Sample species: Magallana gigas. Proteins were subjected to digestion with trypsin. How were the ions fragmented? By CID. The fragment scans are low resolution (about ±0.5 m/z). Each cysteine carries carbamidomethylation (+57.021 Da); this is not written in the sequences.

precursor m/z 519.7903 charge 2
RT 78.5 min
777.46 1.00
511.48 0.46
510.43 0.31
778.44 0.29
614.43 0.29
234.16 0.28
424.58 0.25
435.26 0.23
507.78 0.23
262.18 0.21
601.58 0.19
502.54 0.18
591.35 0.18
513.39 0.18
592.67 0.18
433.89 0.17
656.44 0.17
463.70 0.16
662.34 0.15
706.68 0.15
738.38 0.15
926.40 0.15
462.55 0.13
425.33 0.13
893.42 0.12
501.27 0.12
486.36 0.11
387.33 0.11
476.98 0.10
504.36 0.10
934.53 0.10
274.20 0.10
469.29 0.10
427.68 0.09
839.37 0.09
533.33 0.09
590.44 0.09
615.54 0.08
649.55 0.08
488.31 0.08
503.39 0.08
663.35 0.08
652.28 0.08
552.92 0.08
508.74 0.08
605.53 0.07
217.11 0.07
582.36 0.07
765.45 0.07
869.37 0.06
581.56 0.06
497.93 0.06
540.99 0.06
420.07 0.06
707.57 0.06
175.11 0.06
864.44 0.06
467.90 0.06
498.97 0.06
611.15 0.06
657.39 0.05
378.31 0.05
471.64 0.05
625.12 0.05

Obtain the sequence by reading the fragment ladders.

The precursor at m/z 519.7903 with charge 2+ has a neutral mass of 1037.566 Da.

Starting from water plus a proton (19.018), the y series reads from the C-terminus:
y1 175.11: +156.09 = R
y2 274.20: +99.09 = V
y3 387.33: +113.13 = L/I
y4 486.36: +99.03 = V
y5 614.43: +128.07 = K/Q
y6 777.46: +163.03 = Y
End of the y ladder to MH+: 261.11 = a gap that may be C(+57.02) + T, or F + N, or M(+15.99) + N (this step gives no order)

b-ion series, N-terminus onward, starting at 1.007 (a proton):
b2 262.18: +261.17 = a gap that may be C(+57.02) + T, or F + N, or M(+15.99) + N (this step gives no order)
b3 425.33: +163.15 = Y
b5 652.28: +226.95 = a gap that may be A + R, or K/Q + V, or L/I + N (this step gives no order)
b6 765.45: +113.17 = L/I
b7 864.44: +98.99 = V
What remains between the final b ion and the whole peptide (MH+, less water)? 156.12 = R

These steps get as far as [261.17 Da]Y(K/Q)VLVR, leaving the gaps open. L is written for L/I.

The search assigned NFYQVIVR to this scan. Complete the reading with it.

261.17: NF, 261.111 by calculation
Peptide mass: 1037.566 Da (calculated).

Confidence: high, 99%
Fragment assignments:
ion	m/z
y1	175.11
a2	234.16
b2	262.18
y2	274.20
y3	387.33
b3	425.33
y4	486.36
p-H2O^2+	510.43
y5	614.43
y5 isotope	615.54
b5	652.28
b6	765.45
y6	777.46
y6 isotope	778.44
b7	864.44